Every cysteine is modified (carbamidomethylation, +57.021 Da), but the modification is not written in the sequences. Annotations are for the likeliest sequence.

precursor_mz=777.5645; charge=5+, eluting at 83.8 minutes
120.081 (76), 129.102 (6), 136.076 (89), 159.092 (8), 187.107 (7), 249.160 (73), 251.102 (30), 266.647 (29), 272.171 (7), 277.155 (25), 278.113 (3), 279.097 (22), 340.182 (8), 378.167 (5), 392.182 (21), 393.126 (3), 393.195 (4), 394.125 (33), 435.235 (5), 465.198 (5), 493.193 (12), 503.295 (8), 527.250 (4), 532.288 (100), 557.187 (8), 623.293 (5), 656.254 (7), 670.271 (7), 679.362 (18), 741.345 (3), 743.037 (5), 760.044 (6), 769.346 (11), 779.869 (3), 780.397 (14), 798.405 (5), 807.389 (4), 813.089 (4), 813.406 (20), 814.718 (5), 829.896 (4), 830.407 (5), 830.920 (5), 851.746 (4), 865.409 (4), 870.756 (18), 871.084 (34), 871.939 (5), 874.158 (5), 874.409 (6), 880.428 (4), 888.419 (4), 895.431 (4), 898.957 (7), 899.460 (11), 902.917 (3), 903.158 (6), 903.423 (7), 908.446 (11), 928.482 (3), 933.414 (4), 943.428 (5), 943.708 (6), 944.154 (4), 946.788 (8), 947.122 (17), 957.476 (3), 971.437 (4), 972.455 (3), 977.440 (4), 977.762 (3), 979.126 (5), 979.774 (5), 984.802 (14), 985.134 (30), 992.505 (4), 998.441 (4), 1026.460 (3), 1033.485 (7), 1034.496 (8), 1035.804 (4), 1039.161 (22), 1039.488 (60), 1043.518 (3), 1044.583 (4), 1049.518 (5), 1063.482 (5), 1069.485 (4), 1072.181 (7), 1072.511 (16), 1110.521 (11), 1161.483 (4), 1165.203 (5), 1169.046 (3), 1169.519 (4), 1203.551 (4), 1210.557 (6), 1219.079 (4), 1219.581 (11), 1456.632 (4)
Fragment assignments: 272.171 = y2 | 435.235 = y3 | 532.288 = y4 | 266.647 = y4 2+ | 679.362 = y5 | 340.182 = y5 2+ | 780.397 = y6 | 895.431 = y7 | 830.920 = y15 2+ | 899.460 = y16 2+ | 1049.518 = y19 2+ | 1219.581 = y22 2+ | 813.406 = y22 3+ | 851.746 = y23 3+ | 870.756 = y24 3+ | 908.446 = y25 3+ | 946.788 = y26 3+ | 984.802 = y27 3+ | 1039.161 = y28 3+ | 1072.181 = y29 3+ | 1110.521 = y30 3+ | 277.155 = b2 | 392.182 = b3 | 670.271 = b5 | 769.346 = b6 | 1161.483 = b9 | 249.160 = a2 | 741.345 = a6 | 251.102 = int YD-CO | 278.113 = int YN | 279.097 = int YD | 378.167 = int YDV | 394.125 = int DYD | 493.193 = int DYDV | 527.250 = int PDKGE | 557.187 = int YDYD | 120.081 = immonium F | 136.076 = immonium Y | 871.084 = y24 3+ iso1 | 947.122 = y26 3+ iso1 | 985.134 = y27 3+ iso1 | 1039.488 = y28 3+ iso1 | 1072.511 = y29 3+ iso1
Candidate: IYDYDVYNDLGDPDKGENHARPVLGGN(deam)DTFPYPR [favoured, 75%] or IYDYDVYNDLGDPDKGEN(deam)HARPVLGGNDTFPYPR [outside chance, 10%]
Positional isomers that this scan does not fully resolve.
Observed mass: 3882.786 Da

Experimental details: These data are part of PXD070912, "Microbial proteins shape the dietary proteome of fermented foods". Conditions of this sample: material: tempeh; extract: SDS lysate, S-Trap tryptic peptides. Digestion protease: trypsin. Fragmentation: HCD; instrument: Orbitrap Exploris 480.